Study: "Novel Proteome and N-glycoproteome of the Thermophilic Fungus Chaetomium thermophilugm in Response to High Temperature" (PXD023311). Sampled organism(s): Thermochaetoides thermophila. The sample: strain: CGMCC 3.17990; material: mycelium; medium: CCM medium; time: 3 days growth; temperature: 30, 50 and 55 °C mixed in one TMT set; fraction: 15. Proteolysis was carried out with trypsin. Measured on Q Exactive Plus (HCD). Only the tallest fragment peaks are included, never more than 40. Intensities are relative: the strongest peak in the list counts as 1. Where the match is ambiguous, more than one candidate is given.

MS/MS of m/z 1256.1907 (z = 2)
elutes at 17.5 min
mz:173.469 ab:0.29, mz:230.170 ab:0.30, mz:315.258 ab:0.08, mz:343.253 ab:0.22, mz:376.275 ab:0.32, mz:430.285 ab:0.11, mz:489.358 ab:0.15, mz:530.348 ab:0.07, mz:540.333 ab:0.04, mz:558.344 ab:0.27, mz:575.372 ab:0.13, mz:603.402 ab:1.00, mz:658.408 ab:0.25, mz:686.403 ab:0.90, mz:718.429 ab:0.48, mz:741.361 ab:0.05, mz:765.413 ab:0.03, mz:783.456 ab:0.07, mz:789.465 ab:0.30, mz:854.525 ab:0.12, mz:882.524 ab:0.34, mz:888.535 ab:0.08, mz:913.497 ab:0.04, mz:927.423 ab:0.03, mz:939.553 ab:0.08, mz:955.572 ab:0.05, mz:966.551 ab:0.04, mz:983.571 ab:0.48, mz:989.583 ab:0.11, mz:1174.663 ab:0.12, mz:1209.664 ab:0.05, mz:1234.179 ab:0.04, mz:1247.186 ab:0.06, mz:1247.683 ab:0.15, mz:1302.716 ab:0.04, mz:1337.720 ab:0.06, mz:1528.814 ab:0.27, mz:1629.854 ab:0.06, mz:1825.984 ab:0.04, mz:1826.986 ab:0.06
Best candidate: (+229.16)-ISQQPVTPEQGQTVAN(+0.98)NIK(+229.16)
How sure: 98%
Lower-ranked matches: none close
Modifications: a TMT 6/10/11-plex tag on the N-terminus, deamidation on N16 and a TMT 6/10/11-plex tag on K19 | Chemical formula: C103[13C]8H185N27[15N]2O36 | Mass error: -3.1 ppm | Matched intensity: 91% | Bond coverage: 16 of 18 | Order not fixed by the main ion series: P8-E9, G11-Q12
Fragment assignments: [(230.170, "intact tag"), (315.258, "a1+"), (343.253, "b1+"), (376.275, "y1+"), (430.285, "b2+"), (489.358, "y2+"), (530.348, "a3+"), (540.333, "b3-H2O+"), (558.344, "b3+"), (603.402, "y3+"), (658.408, "a4+"), (686.403, "b4+"), (718.429, "y4+"), (783.456, "b5+"), (789.465, "y5+"), (854.525, "a6+"), (882.524, "b6+"), (888.535, "y6+"), (913.497, "y15++"), (955.572, "a7+"), (966.551, "b7-NH3+"), (983.571, "b7+"), (989.583, "y7+"), (1174.663, "y9+"), (1209.664, "b9+"), (1247.186, "p-H2O++"), (1247.683, "p-NH3++"), (1302.716, "y10+"), (1337.720, "b10+"), (1528.814, "y12+"), (1629.854, "y13+"), (1825.984, "y15+"), (1826.986, "y15+ isotope")]